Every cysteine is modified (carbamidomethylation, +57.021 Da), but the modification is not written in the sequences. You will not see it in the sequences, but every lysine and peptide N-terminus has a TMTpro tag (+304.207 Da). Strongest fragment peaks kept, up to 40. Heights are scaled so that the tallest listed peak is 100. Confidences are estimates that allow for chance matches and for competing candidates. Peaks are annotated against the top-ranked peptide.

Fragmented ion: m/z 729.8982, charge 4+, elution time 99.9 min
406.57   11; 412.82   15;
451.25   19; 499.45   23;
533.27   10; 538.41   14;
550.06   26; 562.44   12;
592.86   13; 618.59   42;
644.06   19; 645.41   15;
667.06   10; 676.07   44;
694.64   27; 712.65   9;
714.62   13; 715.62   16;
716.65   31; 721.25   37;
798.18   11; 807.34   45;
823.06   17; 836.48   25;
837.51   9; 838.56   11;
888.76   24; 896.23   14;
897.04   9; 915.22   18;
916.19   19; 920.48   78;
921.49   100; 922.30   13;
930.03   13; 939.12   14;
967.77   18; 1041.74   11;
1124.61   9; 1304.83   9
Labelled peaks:
- y1, 451.25
- y3²⁺, 499.45
- b2, 533.27
- y8³⁺, 538.41
- y4²⁺, 550.06
- b8-H2O²⁺, 562.44
- y9³⁺, 592.86
- y5²⁺, 618.59
- b9-H2O²⁺, 644.06
- y11³⁺, 645.41
- y6²⁺, 676.07
- y12³⁺, 694.64
- y8-H2O²⁺, 798.18
- y8²⁺, 807.34
- b16³⁺, 823.06
- b5, 836.48
- b5 isotope, 837.51
- y16³⁺, 838.56
- y9²⁺, 888.76
- y10-H2O²⁺, 930.03
- y10²⁺, 939.12
- y11²⁺, 967.77
- b9, 1304.83
Candidates:
1) VESSEFGTYYVDHTNKK | 99%
Modifications: only the fixed ones
Bonds covered: 12 of 16
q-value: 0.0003
From protein: Protein salvador homolog 1 (SAV1, Q9H4B6)
Residues the ladder does not order: S3-E5, Y10-V11, N15-K16

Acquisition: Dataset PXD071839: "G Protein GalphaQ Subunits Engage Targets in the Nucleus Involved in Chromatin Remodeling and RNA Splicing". The sample was prepared from Homo sapiens. The sample: strain: HEK293A; material: cells; extract: streptavidin pulldown of biotinylated proteins; multiplexed conditions: Galphaq(Q209L)-TurboID, Galphaq(wild type)-TurboID, TurboID-CaaX control. The sample was digested using trypsin. Peptides were fragmented with CID and the spectra were recorded on Orbitrap Fusion. Fragment m/z values are accurate only to about 0.5.